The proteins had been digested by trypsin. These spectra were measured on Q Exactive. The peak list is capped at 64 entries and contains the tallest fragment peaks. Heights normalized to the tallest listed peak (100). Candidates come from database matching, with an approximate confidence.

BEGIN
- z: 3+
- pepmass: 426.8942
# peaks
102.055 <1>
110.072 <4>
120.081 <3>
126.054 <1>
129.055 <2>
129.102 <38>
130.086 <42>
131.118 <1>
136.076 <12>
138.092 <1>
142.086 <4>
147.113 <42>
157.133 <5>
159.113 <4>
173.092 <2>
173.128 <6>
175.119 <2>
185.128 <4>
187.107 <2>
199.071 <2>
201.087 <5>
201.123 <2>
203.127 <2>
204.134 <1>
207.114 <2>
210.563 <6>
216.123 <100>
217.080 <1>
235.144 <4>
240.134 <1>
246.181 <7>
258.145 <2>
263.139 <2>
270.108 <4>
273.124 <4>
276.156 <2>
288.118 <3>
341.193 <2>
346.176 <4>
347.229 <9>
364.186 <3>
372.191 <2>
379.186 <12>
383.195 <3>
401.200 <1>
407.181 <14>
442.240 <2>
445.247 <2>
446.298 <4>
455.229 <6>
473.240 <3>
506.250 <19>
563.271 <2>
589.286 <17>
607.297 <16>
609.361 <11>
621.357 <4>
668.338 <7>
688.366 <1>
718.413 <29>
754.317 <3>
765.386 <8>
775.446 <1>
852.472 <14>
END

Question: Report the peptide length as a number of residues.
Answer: Length: 12 residues.

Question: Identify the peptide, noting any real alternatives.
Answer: IAESLPPETHGK, 99%

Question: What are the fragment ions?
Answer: y1 +K 147.113; y2 +G 204.134; y3 +H 341.193; y4 +T 442.240; y6 +PE 668.338; y7 +P 765.386; y7²⁺ 383.195; b2 +IA 185.128; b4 +ES 401.200; y1-H2O 129.102; y1-NH3 130.086; y2-NH3 187.107; a2 157.133; int AES-H2O 270.108; int AES 288.118; imm. E 102.055; imm. H 110.072